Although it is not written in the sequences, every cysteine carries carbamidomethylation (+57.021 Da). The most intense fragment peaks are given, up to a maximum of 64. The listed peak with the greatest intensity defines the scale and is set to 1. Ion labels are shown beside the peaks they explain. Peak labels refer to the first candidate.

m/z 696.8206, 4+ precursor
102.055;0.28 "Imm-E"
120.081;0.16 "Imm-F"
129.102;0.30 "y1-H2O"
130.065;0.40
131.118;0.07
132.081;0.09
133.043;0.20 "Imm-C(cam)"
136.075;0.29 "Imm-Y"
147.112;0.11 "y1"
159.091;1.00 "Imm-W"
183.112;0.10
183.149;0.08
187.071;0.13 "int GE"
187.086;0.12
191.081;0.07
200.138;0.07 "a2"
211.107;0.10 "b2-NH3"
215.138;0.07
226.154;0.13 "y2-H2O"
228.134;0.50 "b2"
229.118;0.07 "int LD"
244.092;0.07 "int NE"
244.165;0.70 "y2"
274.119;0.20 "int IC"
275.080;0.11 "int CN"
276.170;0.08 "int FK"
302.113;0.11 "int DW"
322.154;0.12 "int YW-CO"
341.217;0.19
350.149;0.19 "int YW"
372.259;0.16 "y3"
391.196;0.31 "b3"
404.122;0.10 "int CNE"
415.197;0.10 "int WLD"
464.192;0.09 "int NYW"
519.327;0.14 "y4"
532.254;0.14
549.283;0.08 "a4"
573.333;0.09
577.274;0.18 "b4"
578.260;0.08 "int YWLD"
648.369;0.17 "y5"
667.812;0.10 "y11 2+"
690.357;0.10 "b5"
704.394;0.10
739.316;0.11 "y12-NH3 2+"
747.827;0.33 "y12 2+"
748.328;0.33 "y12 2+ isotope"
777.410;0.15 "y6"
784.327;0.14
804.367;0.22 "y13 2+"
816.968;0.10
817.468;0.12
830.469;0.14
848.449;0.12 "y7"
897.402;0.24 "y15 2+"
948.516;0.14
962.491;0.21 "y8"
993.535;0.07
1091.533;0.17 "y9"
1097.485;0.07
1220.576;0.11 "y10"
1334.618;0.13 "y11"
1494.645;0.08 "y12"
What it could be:
#1 LNYWLDWGEICNEENAEEFKPK	0.99
Monoisotopic mass: 2783.2537 Da
Intensity explained: 79%
Bonds covered: 18 of 21
Order taken from the database: L1-N2, D6-W7, G8-E9

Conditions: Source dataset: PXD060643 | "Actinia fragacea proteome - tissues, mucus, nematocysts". The sample originates from Actinia fragacea. Experimental condition: material: nematocysts; extract: SDT buffer protein extract, trypsin digest. Proteins were digested with trypsin. Mass spectrometer: Q Exactive HF.